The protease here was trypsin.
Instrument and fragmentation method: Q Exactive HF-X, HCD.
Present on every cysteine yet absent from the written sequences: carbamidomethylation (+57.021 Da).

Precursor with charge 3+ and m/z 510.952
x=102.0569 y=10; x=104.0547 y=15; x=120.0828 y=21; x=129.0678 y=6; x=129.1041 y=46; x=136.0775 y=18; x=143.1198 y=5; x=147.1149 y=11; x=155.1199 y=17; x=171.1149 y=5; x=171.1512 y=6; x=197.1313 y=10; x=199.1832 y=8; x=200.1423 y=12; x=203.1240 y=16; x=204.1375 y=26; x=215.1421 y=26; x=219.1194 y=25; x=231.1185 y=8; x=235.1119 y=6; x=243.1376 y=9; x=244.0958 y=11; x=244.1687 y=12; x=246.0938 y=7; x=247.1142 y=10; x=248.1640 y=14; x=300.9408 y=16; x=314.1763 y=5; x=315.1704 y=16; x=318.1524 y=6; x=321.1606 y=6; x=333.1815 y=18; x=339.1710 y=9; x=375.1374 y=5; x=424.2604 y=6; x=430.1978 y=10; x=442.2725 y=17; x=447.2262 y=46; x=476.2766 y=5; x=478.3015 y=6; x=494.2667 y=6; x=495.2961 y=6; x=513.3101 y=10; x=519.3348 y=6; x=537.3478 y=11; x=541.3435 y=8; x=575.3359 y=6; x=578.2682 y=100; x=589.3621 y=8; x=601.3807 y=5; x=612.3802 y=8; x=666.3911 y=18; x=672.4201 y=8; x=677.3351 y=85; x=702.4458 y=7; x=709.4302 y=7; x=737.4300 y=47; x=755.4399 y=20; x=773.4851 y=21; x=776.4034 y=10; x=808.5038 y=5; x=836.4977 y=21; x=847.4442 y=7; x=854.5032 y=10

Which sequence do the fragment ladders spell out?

The 3+ precursor at m/z 510.952 corresponds to a neutral mass of 1529.834 Da.

y-ion ladder, read starting at the C-terminus, from H2O plus a proton (19.018):
y1 147.1149: +128.0971 = K
y2 204.1375: +57.0226 = G
y3 333.1815: +129.0440 = E
y4 447.2262: +114.0447 = N
y5 578.2682: +131.0420 = M
y6 677.3351: +99.0669 = V
y7 776.4034: +99.0683 = V
y8 847.4442: +71.0408 = A
Gap from the last y ion to MH+: 683.40 = a gap (residues unknown)

Stepping through the b ions from the N-terminus, beginning from a proton (1.007):
b2 243.1376: +242.1303 = a gap that could be E + L/I, or K + N
b3 314.1763: +71.0387 = A
b4 442.2725: +128.0962 = K
b 755.4399: +313.1674 = a gap (residues unknown)
b 854.5032: +99.0633 = V

Between the cleavages of b 442.2725 and y 847.4442, by the precursor mass: 242.13 = a gap that could be E + L/I, or K + N

These singly charged ions give only part of the sequence: [242.1303]AK[242.13]AVVMNEGK.

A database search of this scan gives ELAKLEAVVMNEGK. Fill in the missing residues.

EL weighs 242.127, for the gap of 242.1303.
LE weighs 242.127, for the gap of 242.13.
The whole peptide comes to 1529.812 Da, against 1529.834 measured.

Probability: 0.99
Assigned peaks: 102.06 -> a1 | 104.05 -> imm(M) | 129.10 -> y1-18 | 143.12 -> int. AV-28 | 147.11 -> y1 | 171.11 -> int. AV | 200.14 -> int. AK | 203.12 -> int. VM-28 | 204.14 -> y2 | 215.14 -> a2 | 231.12 -> int. VM | 243.14 -> b2 | 244.10 -> int. NE | 246.09 -> int. MN | 314.18 -> b3 | 315.17 -> y3-18 | 333.18 -> y3 | 339.17 -> y6(2+) | 375.14 -> int. MNE | 424.26 -> b4-18 | 430.20 -> y4-17 | 442.27 -> b4 | 447.23 -> y4 | 537.35 -> b5-18 | 578.27 -> y5 | 666.39 -> b6-18 | 677.34 -> y6 | 737.43 -> b7-18 | 755.44 -> b7 | 776.40 -> y7 | 836.50 -> b8-18 | 847.44 -> y8 | 854.50 -> b8
Likely interfering peptide: M[+15.9949]VAILLDTK (2+, m/z 510.30): 247.11 -> b2 | 248.16 -> y2 | 318.15 -> b3 | 476.28 -> y4 | 589.36 -> y5 | 702.45 -> y6 | 773.49 -> y7